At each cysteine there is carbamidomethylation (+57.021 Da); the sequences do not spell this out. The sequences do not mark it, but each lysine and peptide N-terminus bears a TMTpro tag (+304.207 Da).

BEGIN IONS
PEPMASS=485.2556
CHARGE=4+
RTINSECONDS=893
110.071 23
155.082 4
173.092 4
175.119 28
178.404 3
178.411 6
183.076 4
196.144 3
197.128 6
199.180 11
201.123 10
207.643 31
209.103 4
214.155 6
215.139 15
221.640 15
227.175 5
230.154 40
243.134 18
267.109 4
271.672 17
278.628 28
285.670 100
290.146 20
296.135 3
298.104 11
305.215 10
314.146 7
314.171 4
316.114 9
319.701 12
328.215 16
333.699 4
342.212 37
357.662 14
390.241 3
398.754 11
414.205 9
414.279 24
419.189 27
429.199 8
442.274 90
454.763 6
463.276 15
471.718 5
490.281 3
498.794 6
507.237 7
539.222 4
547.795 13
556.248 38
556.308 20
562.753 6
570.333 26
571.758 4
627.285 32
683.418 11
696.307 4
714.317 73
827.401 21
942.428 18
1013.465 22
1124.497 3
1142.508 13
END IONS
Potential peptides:
- HQLLEADISAHEDR | very strong
Share of listed intensity explained: 86% | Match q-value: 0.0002 | Source protein: Spectrin alpha chain, non-erythrocytic 1 (SPTAN1, Q13813) | Measured neutral mass: 1936.993 Da | Order not shown by the fragments: none
Ions assigned: 110.071 [imm. H] | 175.119 [y1] | 199.180 [internal-LL-CO] | 201.123 [internal-IS] | 209.103 [internal-AH] | 215.139 [internal-LE-CO] | 221.640 [b1^2] | 227.175 [internal-LL] | 243.134 [internal-LE] | 267.109 [internal-HE] | 278.628 [y4^2] | 285.670 [b2^2] | 290.146 [y2] | 296.135 [internal-SAH] | 298.104 [internal-EAD-H2O] | 305.215 [cleaved tag] | 314.146 [y5^2] | 314.171 [internal-LEA] | 316.114 [internal-EAD] | 333.699 [b3-NH3^2] | 342.212 [b3^2] | 357.662 [y6^2] | 390.241 [b4-NH3^2] | 398.754 [b4^2] | 414.205 [y7^2] | 414.279 [a1] | 419.189 [y3] | 429.199 [internal-LEAD] | 442.274 [b1] | 454.763 [b5-NH3^2] | 463.276 [b5^2] | 471.718 [y8^2] | 490.281 [b6-NH3^2] | 498.794 [b6^2] | 507.237 [y9^2] | 539.222 [y4-NH3] | 547.795 [b7-NH3^2] | 556.248 [y4] | 556.308 [b7^2] | 562.753 [y10-H2O^2] | 570.333 [b2] | 571.758 [y10^2] | 627.285 [y5] | 683.418 [b3] | 696.307 [y6-H2O] | 714.317 [y6] | 827.401 [y7] | 942.428 [y8] | 1013.465 [y9] | 1124.497 [y10-H2O] | 1142.508 [y10]

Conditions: The sample comes from Homo sapiens. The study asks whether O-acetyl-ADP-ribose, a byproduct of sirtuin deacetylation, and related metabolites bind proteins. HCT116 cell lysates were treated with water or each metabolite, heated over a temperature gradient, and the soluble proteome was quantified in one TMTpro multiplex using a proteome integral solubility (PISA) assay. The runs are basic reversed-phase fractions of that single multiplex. HCT116 NP-40 lysates treated 30 min with 1 mM metabolite or water, heated 48-58 °C, soluble fraction pooled, SP3 trypsin/LysC digestion, TMTpro labelling, basic RP fractionation (12 fractions), nanoLC-MS/MS on Orbitrap Fusion Lumos, HCD MS2. Digestion protease: trypsin. Measured on Orbitrap Fusion Lumos (HCD).